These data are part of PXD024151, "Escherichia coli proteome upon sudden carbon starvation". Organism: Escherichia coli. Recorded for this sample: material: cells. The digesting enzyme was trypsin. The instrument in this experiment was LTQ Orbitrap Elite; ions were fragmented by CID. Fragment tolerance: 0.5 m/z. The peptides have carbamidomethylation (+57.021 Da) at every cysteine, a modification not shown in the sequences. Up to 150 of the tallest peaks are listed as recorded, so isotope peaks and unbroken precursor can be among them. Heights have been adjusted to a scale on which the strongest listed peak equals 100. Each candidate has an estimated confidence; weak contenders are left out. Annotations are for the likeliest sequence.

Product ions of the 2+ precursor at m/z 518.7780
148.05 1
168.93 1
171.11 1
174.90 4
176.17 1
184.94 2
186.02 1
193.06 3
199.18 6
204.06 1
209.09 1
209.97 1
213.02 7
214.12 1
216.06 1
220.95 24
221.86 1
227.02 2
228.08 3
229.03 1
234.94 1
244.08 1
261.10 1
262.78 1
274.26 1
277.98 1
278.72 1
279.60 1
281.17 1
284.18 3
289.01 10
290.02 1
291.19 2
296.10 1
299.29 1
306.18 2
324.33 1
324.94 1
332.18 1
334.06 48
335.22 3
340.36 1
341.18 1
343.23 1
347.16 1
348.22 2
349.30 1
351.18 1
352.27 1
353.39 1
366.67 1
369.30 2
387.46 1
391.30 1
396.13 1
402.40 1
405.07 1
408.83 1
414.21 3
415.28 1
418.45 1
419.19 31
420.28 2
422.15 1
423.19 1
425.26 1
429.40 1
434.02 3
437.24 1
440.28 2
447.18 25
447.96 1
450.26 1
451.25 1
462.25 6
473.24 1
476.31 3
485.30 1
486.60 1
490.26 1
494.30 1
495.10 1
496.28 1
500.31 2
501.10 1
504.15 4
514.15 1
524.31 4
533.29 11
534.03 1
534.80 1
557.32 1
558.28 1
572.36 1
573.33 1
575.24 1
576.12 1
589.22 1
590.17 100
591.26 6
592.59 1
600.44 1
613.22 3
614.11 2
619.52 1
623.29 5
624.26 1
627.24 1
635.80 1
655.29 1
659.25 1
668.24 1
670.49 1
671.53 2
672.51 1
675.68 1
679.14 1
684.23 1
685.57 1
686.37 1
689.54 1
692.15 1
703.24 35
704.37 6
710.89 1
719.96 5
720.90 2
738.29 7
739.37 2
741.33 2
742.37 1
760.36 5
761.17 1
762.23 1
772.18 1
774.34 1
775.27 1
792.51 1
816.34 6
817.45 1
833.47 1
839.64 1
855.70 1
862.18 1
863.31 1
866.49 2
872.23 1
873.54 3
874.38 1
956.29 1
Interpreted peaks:
348.22 → y(4)
462.25 → y(5) +N
533.29 → y(6) +A
590.17 → y(7) +G
703.24 → y(8) +I
220.95 → b(2) +YG
334.06 → b(3) +L
447.18 → b(4) +I
504.15 → b(5) +G
193.06 → a(2)
419.19 → a(4)
591.26 → y(7) iso1
704.37 → y(8) iso1
Candidates:
1) YGLIGANGSGK | 0.99
Modifications: none
Chemical formula: C45H73N13O15
Calculated mass: 1035.5349 Da
Bonds covered: 6 of 10
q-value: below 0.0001
Measured neutral mass: 1035.541 Da
Order not fixed by the main ion series: Y1-G2, G8-K11